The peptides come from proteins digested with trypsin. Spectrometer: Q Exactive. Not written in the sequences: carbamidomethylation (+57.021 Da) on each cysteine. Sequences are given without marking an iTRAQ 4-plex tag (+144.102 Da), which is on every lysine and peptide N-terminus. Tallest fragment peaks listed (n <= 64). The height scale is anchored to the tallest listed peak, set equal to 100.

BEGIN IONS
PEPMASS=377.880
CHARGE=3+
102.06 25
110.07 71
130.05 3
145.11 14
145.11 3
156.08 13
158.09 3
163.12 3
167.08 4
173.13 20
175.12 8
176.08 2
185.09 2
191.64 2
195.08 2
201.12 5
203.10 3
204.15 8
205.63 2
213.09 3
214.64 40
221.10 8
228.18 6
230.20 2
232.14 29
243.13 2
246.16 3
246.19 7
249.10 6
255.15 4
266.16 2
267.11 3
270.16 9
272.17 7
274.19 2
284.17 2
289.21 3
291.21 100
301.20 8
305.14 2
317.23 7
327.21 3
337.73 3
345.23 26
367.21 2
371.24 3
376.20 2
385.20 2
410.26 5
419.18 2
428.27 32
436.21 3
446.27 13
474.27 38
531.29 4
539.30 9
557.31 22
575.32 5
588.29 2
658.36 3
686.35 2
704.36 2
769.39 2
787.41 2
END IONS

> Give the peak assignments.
{"y(1) +K": 291.21, "y(2) +H": 428.27, "y(2) 2+": 214.64, "y(4) +TE": 658.36, "y(5) +E": 787.41, "b(1) +S": 232.14, "b(2) +L": 345.23, "b(3) +E": 474.27, "b(4) +T": 575.32, "b(5) +E": 704.36, "y(1)-NH3": 274.19, "y(2)-H2O": 410.26, "y(3)-H2O": 539.30, "y(3)-H2O 2+": 270.16, "y(5)-H2O": 769.39, "y(5)-H2O 2+": 385.20, "b(2)-H2O": 327.21, "b(5)-H2O": 686.35, "a(1)": 204.15, "a(2)": 317.23, "a(3)": 446.27, "internal LE": 243.13, "internal EH-H2O": 249.10, "internal EH": 267.11, "E immonium": 102.06, "H immonium": 110.07, "whole tag": 145.11}

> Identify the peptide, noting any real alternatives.
SLETEHK
Estimated confidence: 99%

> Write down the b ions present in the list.
b1, b2, b3, b4 and b5.

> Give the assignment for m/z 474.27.
m/z: 474.27 | Ion: b(3) | Description: the first 3 residues (SLE), charge 1+